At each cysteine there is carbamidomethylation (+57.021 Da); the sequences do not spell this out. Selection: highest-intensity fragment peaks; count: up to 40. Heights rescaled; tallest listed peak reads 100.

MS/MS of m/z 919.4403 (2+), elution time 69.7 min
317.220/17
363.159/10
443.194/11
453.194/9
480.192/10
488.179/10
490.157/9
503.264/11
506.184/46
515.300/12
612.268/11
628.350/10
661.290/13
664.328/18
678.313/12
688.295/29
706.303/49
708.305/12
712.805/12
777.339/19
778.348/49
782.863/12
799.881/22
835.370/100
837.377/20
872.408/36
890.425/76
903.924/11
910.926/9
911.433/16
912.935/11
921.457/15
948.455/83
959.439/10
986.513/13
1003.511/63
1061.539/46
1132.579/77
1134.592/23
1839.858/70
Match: FGGEDSLAIIGDNCTIR, probability 0.90
Monoisotopic mass: 1836.8676 Da
Share of listed intensity explained: 65%
From protein: Acyl-[acyl-carrier-protein]--UDP-N-acetylglucosamine O-acyltransferase (SAMN05444388_11082, A0A1M5SQ65)
Residues: 71-87
Organism: Flavobacterium johnsoniae
Order not shown by the fragments: F1-D5, S6-L7, D12-R17
Peak identities:
317.220/17 ?
363.159/10 ?
443.194/11 ?
453.194/9 ?
480.192/10 ?
488.179/10 b5-H2O
490.157/9 ?
503.264/11 ?
506.184/46 b5
515.300/12 ?
612.268/11 ?
628.350/10 ?
661.290/13 ?
664.328/18 ?
678.313/12 ?
688.295/29 b7-H2O
706.303/49 b7
708.305/12 ?
712.805/12 ?
777.339/19 b8
778.348/49 y6
782.863/12 ?
799.881/22 ?
835.370/100 y7
837.377/20 ?
872.408/36 b9-H2O
890.425/76 b9
903.924/11 ?
910.926/9 p-NH3^2+
911.433/16 p-NH3^2+ isotope
912.935/11 ?
921.457/15 ?
948.455/83 y8
959.439/10 ?
986.513/13 ?
1003.511/63 b10
1061.539/46 y9
1132.579/77 y10
1134.592/23 ?
1839.858/70 ?

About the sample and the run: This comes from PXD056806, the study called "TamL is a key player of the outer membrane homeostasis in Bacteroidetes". In terms of species, the sample is from Flavobacterium johnsoniae. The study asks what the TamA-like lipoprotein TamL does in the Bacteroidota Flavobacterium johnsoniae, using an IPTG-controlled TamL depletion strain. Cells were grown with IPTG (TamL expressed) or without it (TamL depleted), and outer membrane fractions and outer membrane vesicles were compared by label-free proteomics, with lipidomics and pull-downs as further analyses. Sample details: medium: CYE medium. Peptides were generated by digestion with trypsin. Instrument for these spectra: timsTOF Pro.